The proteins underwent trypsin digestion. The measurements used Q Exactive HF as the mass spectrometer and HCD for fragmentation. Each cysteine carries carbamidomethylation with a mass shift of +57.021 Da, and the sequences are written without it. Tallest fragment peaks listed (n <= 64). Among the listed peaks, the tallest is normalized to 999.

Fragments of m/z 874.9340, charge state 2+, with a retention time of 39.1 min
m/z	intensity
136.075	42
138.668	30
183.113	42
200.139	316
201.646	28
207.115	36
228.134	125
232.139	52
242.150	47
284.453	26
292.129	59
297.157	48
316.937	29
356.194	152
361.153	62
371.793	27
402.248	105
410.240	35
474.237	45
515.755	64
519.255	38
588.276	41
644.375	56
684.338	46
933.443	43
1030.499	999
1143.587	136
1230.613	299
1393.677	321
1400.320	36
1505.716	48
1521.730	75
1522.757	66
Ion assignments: 136.075 -> Y immonium | 200.139 -> a2 | 228.134 -> b2 | 232.139 -> y2 | 242.150 -> internal IQ | 292.129 -> internal QY | 356.194 -> b3 | 402.248 -> y4 | 515.755 -> y9^2+ | 519.255 -> b4 | 588.276 -> b5-H2O | 644.375 -> y6 | 933.443 -> y8 | 1030.499 -> y9 | 1143.587 -> y10 | 1230.613 -> y11 | 1393.677 -> y12 | 1521.730 -> y13
Candidates, best first:
* NIQYSLPCELEGLGR: 99%
Modified residues: only the fixed ones; Formula: C75H121N21O25S; Precursor error: -1.6 ppm; Matched intensity: 83%; Backbone bonds with an ion: 9 of 14; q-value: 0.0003; Order not shown by the fragments: N1-I2, C8-E9, L10-E11, G12-L13, G14-R15